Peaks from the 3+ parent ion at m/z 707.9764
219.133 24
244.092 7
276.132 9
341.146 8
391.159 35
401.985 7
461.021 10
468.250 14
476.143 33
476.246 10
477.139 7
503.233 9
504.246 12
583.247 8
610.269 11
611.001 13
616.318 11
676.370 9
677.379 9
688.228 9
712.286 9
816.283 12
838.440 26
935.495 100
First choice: MNDDPDQQNEPPNGHITSL 90%
PTMs: none
Molecular formula: C86H132N26O35S
Cleavages seen: 6 of 18
Protein match: N-terminal acetyltransferase A complex catalytic subunit ARD1 (ARD1, P07347)
Residues: 100-118
Protein's organism: Saccharomyces cerevisiae
Observed mass: 2120.907 Da
Residues the ladder does not order: M1-D4, P5-D6, Q8-E10, P12-T17, S18-L19
Peak labels: 219.133: y(2), 244.092: int. DQ, 341.146: int. PDQ, 468.250: y(9)++, 476.143: b(4), 503.233: int. PPNGH, 583.247: int. PDQQN, 616.318: int. PPNGHI, 688.228: b(6), 712.286: int. PDQQNE, 816.283: b(7), 838.440: y(8), 935.495: y(9)

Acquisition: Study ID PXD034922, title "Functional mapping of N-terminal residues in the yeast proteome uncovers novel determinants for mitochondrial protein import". The sample was sourced from Saccharomyces cerevisiae. Conditions of this sample: strain: BY4741; material: cells; genotype: ARD1-protein A tagged; treatment: bait Ard1p (NatA); extract: IgG affinity purification of translating ribosomes (sel-TRAP). Proteins were cut into peptides with trypsin. The instrument in this experiment was Q Exactive; ions were fragmented by HCD.